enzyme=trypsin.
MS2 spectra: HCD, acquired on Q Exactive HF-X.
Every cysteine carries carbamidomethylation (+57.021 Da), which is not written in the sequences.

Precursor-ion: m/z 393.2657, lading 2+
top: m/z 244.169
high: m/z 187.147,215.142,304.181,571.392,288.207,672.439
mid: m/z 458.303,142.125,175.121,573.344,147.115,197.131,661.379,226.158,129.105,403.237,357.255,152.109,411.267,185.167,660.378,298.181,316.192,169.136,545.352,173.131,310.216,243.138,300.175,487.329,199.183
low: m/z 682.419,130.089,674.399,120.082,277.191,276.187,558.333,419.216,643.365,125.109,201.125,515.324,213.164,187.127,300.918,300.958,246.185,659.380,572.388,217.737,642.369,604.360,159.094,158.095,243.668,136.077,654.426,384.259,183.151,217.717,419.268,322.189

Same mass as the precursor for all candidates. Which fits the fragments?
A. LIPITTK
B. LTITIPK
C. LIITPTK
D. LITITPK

It is B, LTITIPK. Counting the matched b and y ions gives 2 for A, 7 for B, 2 for C and 4 for D.

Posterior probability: 99%
Annotated peaks:
  147.12 y1
  244.17 y2
  357.26 y3
  458.30 y4
  571.39 y5
  672.44 y6
  215.14 b2
  129.11 y1-H2O
  130.09 y1-NH3
  226.16 y2-H2O
  277.19 y5-H2O++
  654.43 y6-H2O
  197.13 b2-H2O
  310.22 b3-H2O
  411.27 b4-H2O
  187.15 a2
  384.26 precursor-H2O++
  298.18 internal TIT-H2O
  316.19 internal TIT